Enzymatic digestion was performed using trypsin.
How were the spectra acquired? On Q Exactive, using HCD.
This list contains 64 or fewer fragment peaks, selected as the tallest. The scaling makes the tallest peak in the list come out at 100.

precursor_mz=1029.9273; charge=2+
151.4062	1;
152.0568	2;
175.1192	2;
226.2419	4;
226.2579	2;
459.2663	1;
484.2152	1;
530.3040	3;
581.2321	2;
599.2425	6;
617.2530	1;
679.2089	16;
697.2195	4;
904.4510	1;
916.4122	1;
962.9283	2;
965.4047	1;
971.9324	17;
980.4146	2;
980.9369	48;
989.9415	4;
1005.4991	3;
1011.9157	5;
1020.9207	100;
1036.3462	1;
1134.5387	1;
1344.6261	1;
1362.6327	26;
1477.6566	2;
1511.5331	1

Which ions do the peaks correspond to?
| m/z | ion |
|---|---|
| 175.1192 | y1 +R |
| 459.2663 | y5 |
| 530.3040 | y6 +A |
| 904.4510 | y10 |
| 1005.4991 | y11 +T |
| 1134.5387 | y12 +E |
| 1362.6327 | y14 +PM |
| 1477.6566 | y15 +D |
| 965.4047 | y18^2 +RS[+79.9663]E |
| 697.2195 | b5 |
| 1344.6261 | y14-18 |
| 916.4122 | y18-98^2 |
| 484.2152 | b4-98 |
| 599.2425 | b5-98 |
| 679.2089 | b5-18 |
| 1036.3462 | b8-18 |
| 1511.5331 | b13-18 |
| 980.9369 | p-98^2 |
| 1020.9207 | p-18^2 |

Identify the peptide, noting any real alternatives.
ERS[+79.9663]EDPMETSSAEAGGGIR
How sure: 0.99

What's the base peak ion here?
Identity of m/z 1020.9207: p-18^2 - the whole peptide after loss of water.

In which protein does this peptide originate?
Zinc-finger homeodomain protein 1 (ZHD1, Q9FKP8), residues 173 to 191.

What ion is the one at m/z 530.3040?
The ion y6 accounts for m/z 530.3040: the last 6 residues (AGGGIR), charge 1+.